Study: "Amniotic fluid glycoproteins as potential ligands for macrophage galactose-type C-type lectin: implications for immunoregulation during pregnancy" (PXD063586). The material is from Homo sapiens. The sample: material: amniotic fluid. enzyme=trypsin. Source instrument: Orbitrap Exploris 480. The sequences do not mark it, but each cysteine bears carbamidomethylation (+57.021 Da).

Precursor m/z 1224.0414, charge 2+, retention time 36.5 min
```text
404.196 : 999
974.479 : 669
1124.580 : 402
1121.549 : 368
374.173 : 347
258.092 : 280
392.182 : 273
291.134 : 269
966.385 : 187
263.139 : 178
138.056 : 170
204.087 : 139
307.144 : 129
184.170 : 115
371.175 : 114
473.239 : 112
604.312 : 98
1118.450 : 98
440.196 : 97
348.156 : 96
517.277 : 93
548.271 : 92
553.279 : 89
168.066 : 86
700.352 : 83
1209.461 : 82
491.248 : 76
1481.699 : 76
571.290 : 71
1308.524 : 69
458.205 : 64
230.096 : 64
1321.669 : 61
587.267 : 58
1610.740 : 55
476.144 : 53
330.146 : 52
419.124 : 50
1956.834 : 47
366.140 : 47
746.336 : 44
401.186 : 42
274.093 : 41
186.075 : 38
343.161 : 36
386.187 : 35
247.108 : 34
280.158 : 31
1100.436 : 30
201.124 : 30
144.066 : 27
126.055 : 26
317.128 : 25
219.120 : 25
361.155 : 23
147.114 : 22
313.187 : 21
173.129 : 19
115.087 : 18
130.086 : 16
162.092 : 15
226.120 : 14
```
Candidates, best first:
  (+26.02)-TYTVGCEECTVFPCLSIPCK [80%]
Observed mass: 2446.068 Da
Peak labels:
147.114: y1
307.144: y2
404.196: y3
517.277: y4
604.312: y5
974.479: y8
1121.549: y9
1321.669: y11
1481.699: y12
1610.740: y13
1956.834: y16
291.134: b2
392.182: b3
491.248: b4
548.271: b5
966.385: b8
130.086: y1-NH3
386.187: y3-H2O
374.173: b3-H2O
473.239: b4-H2O
1209.461: b10-H2O
1308.524: b11-H2O
263.139: a2
173.129: int TV-CO
201.124: int TV
230.096: int PC-CO
258.092: int PC
317.128: int VGC
361.155: int CTV
371.175: int PCL
419.124: int CEE
458.205: int PCLS
476.144: int GCEE
571.290: int PCLSI